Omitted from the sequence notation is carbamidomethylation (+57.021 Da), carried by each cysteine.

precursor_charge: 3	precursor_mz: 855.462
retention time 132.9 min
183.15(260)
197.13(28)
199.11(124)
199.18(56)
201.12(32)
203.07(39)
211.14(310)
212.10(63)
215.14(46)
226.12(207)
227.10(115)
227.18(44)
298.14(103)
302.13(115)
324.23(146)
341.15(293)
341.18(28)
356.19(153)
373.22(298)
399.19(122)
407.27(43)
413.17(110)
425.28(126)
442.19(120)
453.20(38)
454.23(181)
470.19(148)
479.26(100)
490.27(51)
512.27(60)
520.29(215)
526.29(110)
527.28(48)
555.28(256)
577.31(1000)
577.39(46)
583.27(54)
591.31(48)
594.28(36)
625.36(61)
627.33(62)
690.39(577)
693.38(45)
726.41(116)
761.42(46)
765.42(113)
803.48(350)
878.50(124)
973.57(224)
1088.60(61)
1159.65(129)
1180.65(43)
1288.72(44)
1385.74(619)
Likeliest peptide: SDVPIITPNELPEADGLLLGFPTR
Probability correct: 99%
Other possibilities: none found
Chemical formula: C116H186N28O37
Monoisotopic mass: 2563.3534 Da
Explained intensity: 82%
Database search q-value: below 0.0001
Observed mass: 2563.364 Da
Fragment matches: [(183.15, "internal-PI-CO"), (197.13, "internal-VP"), (199.11, "internal-TP"), (199.18, "internal-II-CO"), (203.07, "b2"), (211.14, "internal-PI"), (212.10, "internal-PN"), (215.14, "internal-IT"), (227.10, "internal-PE"), (227.18, "internal-II"), (298.14, "internal-PEA"), (302.13, "b3"), (324.23, "internal-PII"), (341.15, "internal-PNE"), (356.19, "y3-NH3"), (373.22, "y3"), (399.19, "b4"), (413.17, "internal-PEAD"), (425.28, "internal-PIIT"), (442.19, "internal-TPNE"), (454.23, "internal-PNEL"), (470.19, "internal-PEADG"), (512.27, "b5"), (520.29, "y4"), (577.31, "y5"), (583.27, "internal-PEADGL"), (625.36, "b6"), (690.39, "y6"), (693.38, "y13 2+"), (726.41, "b7"), (803.48, "y7"), (973.57, "y9"), (1088.60, "y10"), (1159.65, "y11"), (1385.74, "y13")]

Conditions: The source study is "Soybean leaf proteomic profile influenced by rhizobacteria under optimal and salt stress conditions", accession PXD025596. This sample is of Glycine max origin. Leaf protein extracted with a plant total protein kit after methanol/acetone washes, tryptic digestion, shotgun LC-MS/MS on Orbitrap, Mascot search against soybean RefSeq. Conditions of this sample: material: leaf; setting: growth chamber, vermiculite; time: 28 days after planting. Digestion: trypsin. These spectra were measured on Q Exactive HF.